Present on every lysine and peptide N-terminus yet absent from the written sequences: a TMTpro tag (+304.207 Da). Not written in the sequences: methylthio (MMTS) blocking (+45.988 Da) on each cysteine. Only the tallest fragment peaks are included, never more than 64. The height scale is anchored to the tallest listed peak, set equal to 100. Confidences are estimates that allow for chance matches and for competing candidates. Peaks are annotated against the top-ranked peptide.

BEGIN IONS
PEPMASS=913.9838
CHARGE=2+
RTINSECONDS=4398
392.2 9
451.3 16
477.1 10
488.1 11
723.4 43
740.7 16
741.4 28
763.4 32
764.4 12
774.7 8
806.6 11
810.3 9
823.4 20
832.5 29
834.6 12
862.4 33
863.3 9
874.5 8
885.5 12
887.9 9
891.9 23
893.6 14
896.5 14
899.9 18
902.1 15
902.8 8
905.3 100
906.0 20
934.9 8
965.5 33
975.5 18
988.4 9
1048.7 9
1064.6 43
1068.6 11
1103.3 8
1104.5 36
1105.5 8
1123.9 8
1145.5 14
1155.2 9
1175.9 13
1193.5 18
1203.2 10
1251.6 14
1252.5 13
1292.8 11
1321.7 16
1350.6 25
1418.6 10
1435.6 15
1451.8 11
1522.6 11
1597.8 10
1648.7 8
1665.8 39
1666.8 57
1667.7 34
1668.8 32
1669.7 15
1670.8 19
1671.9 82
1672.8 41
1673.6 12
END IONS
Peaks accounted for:
477.1 → y5
723.4 → y7 +FV
965.5 → y9 +LE
1064.6 → y10 +V
1193.5 → y11 +E
1321.7 → y12 +Q
1435.6 → y13 +N
392.2 → b1 +S
763.4 → b4 +NQE
862.4 → b5 +V
975.5 → b6 +L
1104.5 → b7 +E
1251.6 → b8 +F
1350.6 → b9 +V
1451.8 → b10 +T
905.3 → prec-H2O 2+
764.4 → b4 isotope
863.3 → b5 isotope
1105.5 → b7 isotope
Possible sequences:
- SNQEVLEFVTSGGR | 99%
Formula: C72[13C]7H128N20[15N]2O27; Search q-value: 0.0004; Precursor neutral mass: 1825.953 Da; Stretches of unproven order: S11-R14

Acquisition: Sample origin: Homo sapiens. Conditions of this sample: strain: neuroblastoma cell line expressing inducible ALK-BirA*; material: cells; extract: streptavidin pull-down of biotinylated proteins. Digestion was done with trypsin. Run on Orbitrap Fusion Lumos, fragmented with CID. Expect fragment mass errors of up to 0.5 m/z.